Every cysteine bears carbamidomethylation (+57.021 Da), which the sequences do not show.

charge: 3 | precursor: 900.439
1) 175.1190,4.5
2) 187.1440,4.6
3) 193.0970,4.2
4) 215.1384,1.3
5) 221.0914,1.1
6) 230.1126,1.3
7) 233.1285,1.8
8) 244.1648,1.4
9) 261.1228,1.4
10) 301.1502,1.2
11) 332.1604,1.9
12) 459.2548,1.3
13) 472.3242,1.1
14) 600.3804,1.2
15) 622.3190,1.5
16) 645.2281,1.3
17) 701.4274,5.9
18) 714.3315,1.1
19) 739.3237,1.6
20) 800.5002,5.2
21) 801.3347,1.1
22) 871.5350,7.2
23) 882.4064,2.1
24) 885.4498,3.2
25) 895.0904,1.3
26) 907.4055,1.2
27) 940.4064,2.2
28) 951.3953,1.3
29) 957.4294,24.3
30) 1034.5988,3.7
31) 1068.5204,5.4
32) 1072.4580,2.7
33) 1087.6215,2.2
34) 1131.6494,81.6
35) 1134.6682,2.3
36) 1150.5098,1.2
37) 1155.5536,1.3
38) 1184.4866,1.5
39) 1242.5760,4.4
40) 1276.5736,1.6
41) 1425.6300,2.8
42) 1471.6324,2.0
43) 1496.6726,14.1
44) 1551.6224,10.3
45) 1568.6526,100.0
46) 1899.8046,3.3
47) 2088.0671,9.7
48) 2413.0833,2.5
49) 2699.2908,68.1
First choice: GYFEDRRPSANCDPYAVTQALIR
Confidence: strong
PTMs: only the fixed ones | Monoisotopic mass: 2698.2922 Da | Share of listed intensity explained: 78% | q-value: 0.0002 | Observed mass: 2698.295 Da | Order not fixed by the main ion series: G1-Y2, F3-D5, R6-D13, A20-I22
Fragment matches: 175.1190 is y(1); 193.0970 is a(2); 221.0914 is b(2); 230.1126 is internal-TQ; 233.1285 is internal-PY-CO; 261.1228 is internal-PY; 301.1502 is internal-TQA; 332.1604 is internal-PYA; 472.3242 is y(4); 600.3804 is y(5); 645.2281 is internal-PSANCD; 701.4274 is y(6); 800.5002 is y(7); 871.5350 is y(8); 907.4055 is b(7)-NH3; 1034.5988 is y(9); 1131.6494 is y(10); 1276.5736 is b(11)-NH3; 1551.6224 is b(13)-NH3; 1568.6526 is b(13); 1899.8046 is b(16); 2088.0671 is y(18); 2699.2908 is prec

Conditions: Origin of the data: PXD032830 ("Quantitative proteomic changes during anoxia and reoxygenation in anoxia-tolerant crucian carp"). Sample details: organism: Carassius carassius. Enzyme: trypsin. Note that the instrument was Q Exactive.